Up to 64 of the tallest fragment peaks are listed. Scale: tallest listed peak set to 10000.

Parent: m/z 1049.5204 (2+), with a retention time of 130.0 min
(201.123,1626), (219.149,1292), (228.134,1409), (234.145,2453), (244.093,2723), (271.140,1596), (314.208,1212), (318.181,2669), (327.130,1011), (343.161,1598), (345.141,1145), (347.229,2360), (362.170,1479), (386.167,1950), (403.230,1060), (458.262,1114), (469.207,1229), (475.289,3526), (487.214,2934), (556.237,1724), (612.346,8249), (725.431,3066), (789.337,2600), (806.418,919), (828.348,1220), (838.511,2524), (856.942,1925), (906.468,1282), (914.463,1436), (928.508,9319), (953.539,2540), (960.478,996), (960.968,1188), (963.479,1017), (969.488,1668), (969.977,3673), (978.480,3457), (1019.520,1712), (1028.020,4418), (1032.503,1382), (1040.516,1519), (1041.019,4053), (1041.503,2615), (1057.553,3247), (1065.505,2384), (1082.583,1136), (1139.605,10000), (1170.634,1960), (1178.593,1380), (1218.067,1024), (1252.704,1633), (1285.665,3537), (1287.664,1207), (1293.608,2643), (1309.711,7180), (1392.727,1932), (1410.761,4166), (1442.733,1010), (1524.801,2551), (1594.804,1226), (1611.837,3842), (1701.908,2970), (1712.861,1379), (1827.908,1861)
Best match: [+43.0058]-VQDTSNTGLGEDIIHQLSK
Match probability: 99%
Other candidates: none
PTMs: carbamylation on the N-terminus; Elemental formula: C87H144N26O34; Precursor error: -3.6 ppm; Protein match: WD repeat-containing protein 75 (WDR75, Q8IWA0); Protein positions: 792-810; Protein's organism: Homo sapiens; Neutral mass: 2097.026 Da; Stretches of unproven order: G8-L9, S18-K19
Matched peaks:
(201.123,1626) "int. LS", (219.149,1292) "unknown", (228.134,1409) "int. GLG", (234.145,2453) "y2", (244.093,2723) "int. QD", (271.140,1596) "b2", (314.208,1212) "unknown", (318.181,2669) "unknown", (327.130,1011) "int. QDT-H2O", (343.161,1598) "unknown", (345.141,1145) "int. QDT", (347.229,2360) "y3", (362.170,1479) "unknown", (386.167,1950) "b3", (403.230,1060) "unknown", (458.262,1114) "y4-NH3", (469.207,1229) "b4-H2O", (475.289,3526) "y4", (487.214,2934) "b4", (556.237,1724) "b5-H2O", (612.346,8249) "y5", (725.431,3066) "y6", (789.337,2600) "b7", (806.418,919) "y15²⁺", (828.348,1220) "b8-H2O", (838.511,2524) "y7", (856.942,1925) "y16²⁺", (906.468,1282) "unknown", (914.463,1436) "y17²⁺", (928.508,9319) "unknown", (953.539,2540) "y8", (960.478,996) "unknown", (960.968,1188) "unknown", (963.479,1017) "unknown", (969.488,1668) "y18-H2O²⁺", (969.977,3673) "y18-NH3²⁺", (978.480,3457) "y18²⁺", (1019.520,1712) "unknown", (1028.020,4418) "unknown", (1032.503,1382) "unknown", (1040.516,1519) "p-H2O²⁺", (1041.019,4053) "p-NH3²⁺", (1041.503,2615) "unknown", (1057.553,3247) "unknown", (1065.505,2384) "unknown", (1082.583,1136) "y9", (1139.605,10000) "y10", (1170.634,1960) "unknown", (1178.593,1380) "unknown", (1218.067,1024) "unknown", (1252.704,1633) "unknown", (1285.665,3537) "unknown", (1287.664,1207) "unknown", (1293.608,2643) "unknown", (1309.711,7180) "y12", (1392.727,1932) "unknown", (1410.761,4166) "y13", (1442.733,1010) "unknown", (1524.801,2551) "y14", (1594.804,1226) "y15-NH3", (1611.837,3842) "y15", (1701.908,2970) "unknown", (1712.861,1379) "unknown", (1827.908,1861) "y17"

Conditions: Sample source (organism): Homo sapiens. The protein sample was treated with trypsin for digestion. Fragmentation = HCD.